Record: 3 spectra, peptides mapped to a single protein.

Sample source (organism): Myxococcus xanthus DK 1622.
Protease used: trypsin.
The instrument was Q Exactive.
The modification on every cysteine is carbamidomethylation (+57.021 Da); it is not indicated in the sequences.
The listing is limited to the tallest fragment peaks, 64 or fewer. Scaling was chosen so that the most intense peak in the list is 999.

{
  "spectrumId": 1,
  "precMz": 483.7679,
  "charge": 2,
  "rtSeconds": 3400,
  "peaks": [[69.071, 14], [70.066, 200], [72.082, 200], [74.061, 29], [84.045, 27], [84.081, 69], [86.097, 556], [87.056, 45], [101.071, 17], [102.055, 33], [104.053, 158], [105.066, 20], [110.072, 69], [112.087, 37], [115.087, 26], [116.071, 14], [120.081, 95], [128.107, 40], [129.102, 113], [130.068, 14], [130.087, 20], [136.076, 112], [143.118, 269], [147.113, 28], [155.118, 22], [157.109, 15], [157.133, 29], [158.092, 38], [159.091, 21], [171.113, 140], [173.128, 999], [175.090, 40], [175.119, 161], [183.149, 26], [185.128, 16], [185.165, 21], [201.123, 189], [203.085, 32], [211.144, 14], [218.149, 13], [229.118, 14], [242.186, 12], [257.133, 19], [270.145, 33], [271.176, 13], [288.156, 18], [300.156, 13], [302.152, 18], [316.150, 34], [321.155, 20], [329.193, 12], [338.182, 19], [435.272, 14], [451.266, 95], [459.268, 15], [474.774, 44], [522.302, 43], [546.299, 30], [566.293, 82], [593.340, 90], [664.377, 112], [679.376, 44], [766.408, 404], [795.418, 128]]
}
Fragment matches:
y1	175.119
y2	338.182
y3	451.266
y4	566.293
y5	679.376
y6	766.408
b2	201.123
b3	288.156
y1-H2O	157.109
y1-NH3	158.092
y2-NH3	321.155
b3-H2O	270.145
a2	173.128
internal LD	229.118
internal SLD	316.150
immonium L/I	86.097
immonium R-NH3	112.087
immonium Y	136.076
Best match: SISLDLYR
Posterior probability: 99%

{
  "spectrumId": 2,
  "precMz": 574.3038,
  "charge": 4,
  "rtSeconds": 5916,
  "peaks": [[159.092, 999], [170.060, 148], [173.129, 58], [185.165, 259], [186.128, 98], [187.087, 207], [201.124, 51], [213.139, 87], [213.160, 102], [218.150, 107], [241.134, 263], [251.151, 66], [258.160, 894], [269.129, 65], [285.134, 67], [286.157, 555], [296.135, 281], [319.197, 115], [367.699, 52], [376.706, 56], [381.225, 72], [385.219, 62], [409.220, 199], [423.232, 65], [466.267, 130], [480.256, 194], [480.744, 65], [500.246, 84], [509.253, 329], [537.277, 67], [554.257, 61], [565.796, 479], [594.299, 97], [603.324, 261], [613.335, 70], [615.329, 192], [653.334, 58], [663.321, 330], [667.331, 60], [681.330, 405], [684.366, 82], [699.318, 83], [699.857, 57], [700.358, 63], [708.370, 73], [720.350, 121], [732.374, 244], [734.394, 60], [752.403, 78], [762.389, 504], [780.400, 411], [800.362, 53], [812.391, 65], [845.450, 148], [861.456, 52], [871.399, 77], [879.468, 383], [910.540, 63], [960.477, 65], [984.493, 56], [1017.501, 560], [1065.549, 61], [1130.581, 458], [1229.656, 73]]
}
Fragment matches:
y2	218.150
y3	319.197
y4	466.267
y5	603.324
y6	732.374
y7	845.450
y7^2	423.232
y8	960.477
y8^2	480.744
y9	1017.501
y9^2	509.253
y10	1130.581
y10^2	565.796
y11	1229.656
y11^2	615.329
y12^2	708.370
b3	296.135
b4	409.220
b5	480.256
b6	537.277
b7	594.299
b8	681.330
b9	780.400
b10	879.468
b11	1065.549
y2-NH3	201.124
y9-H2O^2	500.246
y12-NH3^2	699.857
b8-H2O	663.321
b9-H2O	762.389
b10-H2O	861.456
a4	381.225
a8	653.334
a9	752.403
internal VL-CO	185.165
internal VL	213.160
internal HI	251.151
internal VW-CO	258.160
internal HF	285.134
internal VW	286.157
immonium W	159.092
y12-NH3^2 13C	700.358
Best match: GTHIAGGSVVWVLGDLEHFTAK
Posterior probability: 99%

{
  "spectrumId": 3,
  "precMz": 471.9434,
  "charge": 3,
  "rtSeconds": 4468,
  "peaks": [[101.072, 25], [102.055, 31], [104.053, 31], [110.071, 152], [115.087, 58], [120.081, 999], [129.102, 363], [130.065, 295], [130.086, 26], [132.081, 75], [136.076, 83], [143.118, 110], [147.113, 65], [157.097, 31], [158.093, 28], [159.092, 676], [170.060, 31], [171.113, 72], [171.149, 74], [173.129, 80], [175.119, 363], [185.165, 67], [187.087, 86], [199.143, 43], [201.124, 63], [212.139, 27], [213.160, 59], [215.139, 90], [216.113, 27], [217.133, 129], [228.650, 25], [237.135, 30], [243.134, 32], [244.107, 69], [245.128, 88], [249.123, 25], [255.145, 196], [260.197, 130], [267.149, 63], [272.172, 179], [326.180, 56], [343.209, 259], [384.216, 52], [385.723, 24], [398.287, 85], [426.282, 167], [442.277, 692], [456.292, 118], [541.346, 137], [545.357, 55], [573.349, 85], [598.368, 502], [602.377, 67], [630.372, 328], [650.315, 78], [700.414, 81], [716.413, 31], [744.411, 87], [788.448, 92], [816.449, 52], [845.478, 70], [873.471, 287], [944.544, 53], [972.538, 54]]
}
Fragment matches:
y1	175.119
y2	272.172
y3	343.209
y4	442.277
y5	541.346
y6	598.368
b4	426.282
b5	573.349
b6	630.372
b7	816.449
b8	873.471
b9	972.538
y1-NH3	158.093
y2-NH3	255.145
y3-NH3	326.180
y7-NH3^2	384.216
b2-NH3^2	120.081
a4	398.287
a5	545.357
a6	602.377
a8	845.478
a9	944.544
internal VG-CO	129.102
internal GI-CO	143.118
internal VG	157.097
internal GI	171.113
internal VV-CO	171.149
internal VV	199.143
internal GW-CO	216.113
internal GW	244.107
immonium W	159.092
Best match: RVGIFGWGVVAPR
Posterior probability: 99%

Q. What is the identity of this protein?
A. Beta-ketoacyl synthase family protein (MXAN_5868, Q1D018).

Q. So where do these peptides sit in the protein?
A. RVGIFGWGVVAPR (3-15), SISLDLYR (124-131), GTHIAGGSVVWVLGDLEHFTAK (338-359).

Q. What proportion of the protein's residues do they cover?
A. Out of 522 residues, 43; that is 8%.